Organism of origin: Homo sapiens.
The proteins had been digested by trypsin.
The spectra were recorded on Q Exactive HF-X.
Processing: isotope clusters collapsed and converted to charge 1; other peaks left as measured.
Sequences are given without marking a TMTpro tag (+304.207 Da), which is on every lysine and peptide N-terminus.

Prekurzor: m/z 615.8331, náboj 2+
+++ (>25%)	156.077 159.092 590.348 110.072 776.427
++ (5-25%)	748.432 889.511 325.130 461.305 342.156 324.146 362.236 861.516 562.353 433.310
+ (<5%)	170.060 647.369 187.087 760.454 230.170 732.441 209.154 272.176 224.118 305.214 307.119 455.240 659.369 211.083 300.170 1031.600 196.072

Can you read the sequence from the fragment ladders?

For the precursor at m/z 615.8331 in charge state 2+, the neutral mass is 1229.652 Da.

y series | from C-terminus | start H2O + H+ (19.018):
y1 156.077: +137.059 = H
y2 342.156: +186.079 = W
y3 455.240: +113.084 = L/I
Gap from the last y ion to MH+: 775.42 = an unresolved gap

b series, read from the N-terminus, beginning at a proton (1.007):
b1 362.236: +361.229 = G with the terminal +304.21
b2 461.305: +99.069 = V
b3 590.348: +129.043 = E
b4 776.427: +186.079 = W
b5 889.511: +113.084 = L/I
Spacing between the final b ion and MH+ minus water: 323.14 = a gap that may be H + W (this step gives no order)

Matched peptide: GVEWLWH. Calculated mass: 1229.652 Da. The steps do not tell L from I, so the letters chosen there are not shown by the ladders.

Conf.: confident, 99%
Explained peaks:
ion	m/z
Imm-H	110.072
y1	156.077
Imm-W	159.092
int(WL-CO)	272.176
int(WL)	300.170
intact tag	305.214
y2-H2O	324.146
y2	342.156
b1	362.236
a2	433.310
y3	455.240
b2	461.305
a3	562.353
b3	590.348
a4	748.432
b4	776.427
a5	861.516
b5	889.511